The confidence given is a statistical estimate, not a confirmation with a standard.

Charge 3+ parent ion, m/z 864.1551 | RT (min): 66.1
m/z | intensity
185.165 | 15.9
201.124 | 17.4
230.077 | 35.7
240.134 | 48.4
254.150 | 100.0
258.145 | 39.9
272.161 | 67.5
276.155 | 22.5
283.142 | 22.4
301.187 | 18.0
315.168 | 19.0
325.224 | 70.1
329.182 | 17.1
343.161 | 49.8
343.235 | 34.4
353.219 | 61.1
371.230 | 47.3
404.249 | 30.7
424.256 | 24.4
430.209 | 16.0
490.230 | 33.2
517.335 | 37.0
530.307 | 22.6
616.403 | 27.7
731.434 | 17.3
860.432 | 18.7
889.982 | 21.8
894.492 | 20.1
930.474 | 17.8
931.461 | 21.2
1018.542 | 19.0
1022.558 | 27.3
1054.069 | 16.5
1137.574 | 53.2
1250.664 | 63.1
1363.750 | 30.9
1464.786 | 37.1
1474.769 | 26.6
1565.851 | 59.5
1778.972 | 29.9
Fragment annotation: 254.15 b3-18; 272.16 b3; 1250.66 y10; 353.22 b4-18; 1565.85 y13; 1137.57 y9; 371.23 b4; 258.15 y2-18; 1464.79 y12; 517.34 y4; 343.24 a4; 1363.75 y11; 404.25 y3; 1778.97 y16; 616.40 y5; 1022.56 y8; 276.16 y2; 889.98 y16^2; 894.49 y7; 315.17 int SGIG; 1018.54 y19^2; 201.12 int TV; 731.43 y6; 329.18 int IASG; 1054.07 y20^2
Likeliest peptide: LGTVIASGIGGVTTLLDQYDVLKEK [almost certain]
Precursor mass error: +6.5 ppm
Intensity explained: 68%
Bond coverage: 17 of 24
Protein: 3-oxoacyl-[acyl-carrier-protein] synthase 2 (OGH68_10895, A0ABY6I6U0)
Precursor neutral mass: 2589.443 Da

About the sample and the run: In terms of species, the sample is from Streptomyces peucetius subsp. caesius. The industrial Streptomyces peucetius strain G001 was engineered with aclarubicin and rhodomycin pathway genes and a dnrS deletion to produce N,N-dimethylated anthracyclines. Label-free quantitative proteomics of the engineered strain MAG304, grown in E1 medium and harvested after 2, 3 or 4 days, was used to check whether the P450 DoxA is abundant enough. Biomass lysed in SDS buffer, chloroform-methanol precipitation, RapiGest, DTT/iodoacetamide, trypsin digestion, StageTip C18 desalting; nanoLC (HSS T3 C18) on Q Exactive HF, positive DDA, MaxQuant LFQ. Digestion was done with trypsin. Instrument: Q Exactive HF; fragmentation: HCD.